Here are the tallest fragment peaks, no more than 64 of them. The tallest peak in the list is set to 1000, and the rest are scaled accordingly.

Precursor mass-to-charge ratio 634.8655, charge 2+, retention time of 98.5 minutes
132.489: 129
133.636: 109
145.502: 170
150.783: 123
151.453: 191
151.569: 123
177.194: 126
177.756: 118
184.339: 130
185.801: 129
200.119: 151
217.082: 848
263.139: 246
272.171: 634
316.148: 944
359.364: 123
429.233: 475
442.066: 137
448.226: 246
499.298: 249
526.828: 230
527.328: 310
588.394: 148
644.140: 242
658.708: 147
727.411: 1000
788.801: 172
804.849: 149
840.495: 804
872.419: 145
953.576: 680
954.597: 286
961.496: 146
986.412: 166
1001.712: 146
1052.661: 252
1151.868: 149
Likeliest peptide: SEVLIK[+100.0160]QVPR
Estimated probability: 90%
Next best: none close
Modifications: succinylation on K6 | Formula: C56H97N15O18 | Calculated mass: 1267.7136 Da | Precursor error: +2.2 ppm | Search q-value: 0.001 | Source protein: Large ribosomal subunit protein uL1A (RPL1A, P0CX43) | Organism: Saccharomyces cerevisiae | Measured neutral mass: 1267.716 Da | Specificity: one end was not made by the enzyme
Fragment annotation: y2 +PR 272.171, y4 +QV 499.298, y5 +K[+100.0160] 727.411, y6 +I 840.495, y7 +L 953.576, y8^2+ +V 526.828, b2 +SE 217.082, b3 +V 316.148, b4 +L 429.233

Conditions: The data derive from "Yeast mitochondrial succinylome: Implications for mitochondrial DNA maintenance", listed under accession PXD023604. The sample material stems from Saccharomyces cerevisiae. Conditions of this sample: material: mitochondria (mitoplasts); genotype: wild type; extract: anti-succinyllysine enrichment. The peptides come from proteins digested with trypsin. The measurements used LTQ Orbitrap Elite as the mass spectrometer and HCD for fragmentation.